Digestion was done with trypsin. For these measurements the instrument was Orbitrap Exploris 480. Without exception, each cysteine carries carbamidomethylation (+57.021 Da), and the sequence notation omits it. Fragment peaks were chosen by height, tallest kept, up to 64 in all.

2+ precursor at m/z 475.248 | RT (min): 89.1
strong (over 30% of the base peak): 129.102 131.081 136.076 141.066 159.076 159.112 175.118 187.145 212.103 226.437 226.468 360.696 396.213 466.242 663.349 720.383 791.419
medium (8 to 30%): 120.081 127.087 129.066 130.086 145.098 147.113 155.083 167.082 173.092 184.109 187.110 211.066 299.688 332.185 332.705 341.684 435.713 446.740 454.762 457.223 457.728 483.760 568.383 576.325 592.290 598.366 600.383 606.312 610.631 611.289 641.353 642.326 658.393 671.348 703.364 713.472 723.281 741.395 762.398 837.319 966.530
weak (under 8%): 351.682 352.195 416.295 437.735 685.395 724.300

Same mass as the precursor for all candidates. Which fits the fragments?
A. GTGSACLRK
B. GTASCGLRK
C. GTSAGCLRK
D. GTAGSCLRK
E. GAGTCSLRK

The answer is D. Series b and y, matched ions: 7 for A, 8 for B, 7 for C, 10 for D and 6 for E.

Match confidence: 0.99
Peaks accounted for:
- int AG, 129.066
- y1-H2O, 129.102
- y1-NH3, 130.086
- a2, 131.081
- b2-H2O, 141.066
- int TA-CO, 145.098
- y1, 147.113
- int TA-H2O, 155.083
- b2, 159.076
- int TA, 173.092
- b3-H2O, 212.103
- y5 2+, 332.185
- y6 2+, 360.696
- y7 2+, 396.213
- y3, 416.295
- y8-H2O 2+, 437.735
- y8 2+, 446.740
- precursor-H2O 2+, 466.242
- y4, 576.325
- y6-NH3, 703.364
- y6, 720.383
- y7, 791.419